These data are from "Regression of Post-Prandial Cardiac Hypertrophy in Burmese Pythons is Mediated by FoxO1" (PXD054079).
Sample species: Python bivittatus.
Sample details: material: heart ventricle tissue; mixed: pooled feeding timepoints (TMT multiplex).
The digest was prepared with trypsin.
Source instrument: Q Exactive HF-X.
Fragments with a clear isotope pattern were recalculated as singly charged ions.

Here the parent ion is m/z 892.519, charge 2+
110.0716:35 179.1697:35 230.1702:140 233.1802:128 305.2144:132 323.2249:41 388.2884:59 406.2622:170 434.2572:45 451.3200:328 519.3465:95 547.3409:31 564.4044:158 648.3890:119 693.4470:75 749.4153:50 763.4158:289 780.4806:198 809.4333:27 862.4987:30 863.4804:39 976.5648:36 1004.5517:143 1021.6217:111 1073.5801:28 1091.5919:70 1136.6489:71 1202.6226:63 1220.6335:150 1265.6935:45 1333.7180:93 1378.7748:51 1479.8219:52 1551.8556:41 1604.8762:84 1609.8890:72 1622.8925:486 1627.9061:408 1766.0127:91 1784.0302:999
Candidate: (+304.21)-TLEDQLSELK(+304.21) [50%]; else (+304.21)-TLEDQLSEIK(+304.21) [45%]
These differ only by I and L, which have the same mass.
Observed mass: 1783.023 Da
Matched peaks for the first candidate: {"451.3200": "y1", "564.4044": "y2", "693.4470": "y3", "780.4806": "y4", "1021.6217": "y6", "1136.6489": "y7", "1265.6935": "y8", "1378.7748": "y9", "406.2622": "b1", "519.3465": "b2", "648.3890": "b3", "763.4158": "b4", "1004.5517": "b6", "1091.5919": "b7", "1220.6335": "b8", "1333.7180": "b9", "1073.5801": "b7-18", "1202.6226": "b8-18", "976.5648": "a6", "1784.0302": "precursor", "305.2144": "whole tag"}